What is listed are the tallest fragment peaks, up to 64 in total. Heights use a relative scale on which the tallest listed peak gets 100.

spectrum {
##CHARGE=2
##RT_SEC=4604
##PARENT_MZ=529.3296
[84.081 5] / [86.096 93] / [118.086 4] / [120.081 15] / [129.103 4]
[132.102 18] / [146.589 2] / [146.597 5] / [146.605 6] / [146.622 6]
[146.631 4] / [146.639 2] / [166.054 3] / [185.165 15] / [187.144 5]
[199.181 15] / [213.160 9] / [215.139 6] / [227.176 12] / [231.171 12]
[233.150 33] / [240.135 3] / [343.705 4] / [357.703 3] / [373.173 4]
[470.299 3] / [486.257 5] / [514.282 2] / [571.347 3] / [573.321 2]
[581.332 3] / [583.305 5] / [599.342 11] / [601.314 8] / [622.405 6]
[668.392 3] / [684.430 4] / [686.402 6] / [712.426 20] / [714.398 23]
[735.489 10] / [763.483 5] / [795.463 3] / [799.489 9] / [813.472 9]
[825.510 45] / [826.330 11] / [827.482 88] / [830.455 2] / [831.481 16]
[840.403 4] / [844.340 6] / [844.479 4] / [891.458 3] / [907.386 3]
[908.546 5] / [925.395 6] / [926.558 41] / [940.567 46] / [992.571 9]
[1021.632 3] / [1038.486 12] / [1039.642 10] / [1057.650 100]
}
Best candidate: LLEKDIITL
ID confidence: 99%
PTMs: none; Matched intensity: 53%; Bonds covered: 5 of 8; Protein: Caspase-2 (CASP2, P42575); Position in protein: 60-68; Measured neutral mass: 1056.645 Da
Ions assigned: 1057.650: precursor | 86.096: Imm-L/I | 825.510: b7 | 926.558: b8 | 233.150: y2 | 712.426: b6 | 132.102: y1 | 831.481: y7 | 199.181: a2 | 227.176: b2 | 599.342: b5 | 813.472: y7-H2O | 215.139: y2-H2O | 84.081: Imm-K-NH3 | 908.546: b8-H2O | 486.257: int. LEKD | 684.430: y6-H2O | 373.173: int. EKD | 571.347: a5 | 581.332: b5-H2O | 470.299: int. KDII

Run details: Sample organism: Homo sapiens. Recorded for this sample: run type: fraction series; strain: SK-N-MC expressing HLA-A*02:01; material: cells; health: Ewing sarcoma; treatment: untreated; extract: HLA class I peptides (bb7.2 immunoprecipitation); fraction: 8. Undigested sample; no protease applied. Tandem mass spectra were obtained on Orbitrap Fusion.